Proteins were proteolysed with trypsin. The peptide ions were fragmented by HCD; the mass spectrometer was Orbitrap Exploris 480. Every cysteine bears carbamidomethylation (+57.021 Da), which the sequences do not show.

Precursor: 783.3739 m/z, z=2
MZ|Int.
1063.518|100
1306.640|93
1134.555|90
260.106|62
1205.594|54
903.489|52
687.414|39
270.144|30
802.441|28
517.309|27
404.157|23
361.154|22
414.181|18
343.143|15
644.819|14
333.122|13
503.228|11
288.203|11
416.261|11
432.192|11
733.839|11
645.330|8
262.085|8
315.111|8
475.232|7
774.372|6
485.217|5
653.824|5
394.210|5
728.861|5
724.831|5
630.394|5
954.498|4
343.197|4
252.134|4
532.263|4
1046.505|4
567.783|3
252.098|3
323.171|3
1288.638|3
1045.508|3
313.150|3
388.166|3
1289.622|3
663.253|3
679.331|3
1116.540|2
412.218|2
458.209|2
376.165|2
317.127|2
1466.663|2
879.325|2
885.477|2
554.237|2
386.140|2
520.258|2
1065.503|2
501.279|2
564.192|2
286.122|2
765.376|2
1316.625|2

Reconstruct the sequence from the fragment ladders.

The neutral mass calculated from the precursor m/z 783.3739 and charge 2+ is 1564.733 Da.

Take water plus a proton (19.018) as the start and read the y series from the C-terminus:
y2 288.203: +269.185 = a gap, perhaps L/I + R
y3 416.261: +128.058 = Q
y4 517.309: +101.048 = T
y5 630.394: +113.085 = L/I
y6 687.414: +57.020 = G
y7 802.441: +115.027 = D
y8 903.489: +101.048 = T
y9 1063.518: +160.029 = C(+57.02)
y10 1134.555: +71.037 = A
y11 1205.594: +71.039 = A
y12 1306.640: +101.046 = T
y13 1466.663: +160.023 = C(+57.02)
The last y ion falls 99.08 short of MH+, which corresponds to V

b series (read from the N-terminus; start 1.007, a proton):
b2 260.106: +259.099 = a gap, perhaps C(+57.02) + V, or M + Q
b3 361.154: +101.048 = T
b4 432.192: +71.038 = A
b5 503.228: +71.036 = A
b6 663.253: +160.025 = C(+57.02)
b8 879.325: +216.072 = a gap, perhaps D + T, or E + S

Sequence with mass gaps: VCTAACTDGLTQ<269.185>. L is written for L/I.

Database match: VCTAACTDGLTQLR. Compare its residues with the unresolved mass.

LR accounts for the 269.185 gap (calc. 269.185).
The peptide's calculated mass is 1564.734 Da.

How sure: 99%
Assignments:
260.106	b(2)+
262.085	CT internal
288.203	y(2)+
315.111	CTA-H2O internal
333.122	CTA internal
343.143	b(3)-H2O+
343.197	LTQ internal
361.154	b(3)+
404.157	CTAA internal
414.181	b(4)-H2O+
416.261	y(3)+
432.192	b(4)+
475.232	a(5)+
485.217	b(5)-H2O+
503.228	b(5)+
517.309	y(4)+
532.263	y(9)++
567.783	y(10)++
630.394	y(5)+
644.819	y(12)-H2O++
653.824	y(12)++
663.253	b(6)+
687.414	y(6)+
724.831	y(13)-H2O++
733.839	y(13)++
774.372	precursor-H2O++
802.441	y(7)+
879.325	b(8)+
885.477	y(8)-H2O+
903.489	y(8)+
1045.508	y(9)-H2O+
1046.505	y(9)-H2O+ M+1
1063.518	y(9)+
1116.540	y(10)-H2O+
1134.555	y(10)+
1205.594	y(11)+
1288.638	y(12)-H2O+
1289.622	y(12)-NH3+
1306.640	y(12)+
1466.663	y(13)+